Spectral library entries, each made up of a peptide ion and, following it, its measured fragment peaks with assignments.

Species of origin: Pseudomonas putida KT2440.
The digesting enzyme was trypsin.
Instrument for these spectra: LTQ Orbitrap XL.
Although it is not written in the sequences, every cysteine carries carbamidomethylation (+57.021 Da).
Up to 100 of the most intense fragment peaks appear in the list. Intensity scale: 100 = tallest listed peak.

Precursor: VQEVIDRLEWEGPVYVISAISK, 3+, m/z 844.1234
211.107:25 b2-NH3
228.134:82 b2
234.144:30 y2
357.176:49 b3
505.298:30 y5
538.820:18 y10 2+
618.381:26 y6
717.448:26 y7
880.512:74 y8
1038.060:24 y18 2+
1076.632:22 y10
1082.576:42 b9
1087.603:21 y19 2+
1088.099:30 y19 2+ isotope
1133.656:50 y11
1143.613:6 y20-NH3 2+
1152.116:100 y20 2+
1268.647:5
1397.703:25 b11
1454.733:36 b12
Assignment confidence: very strong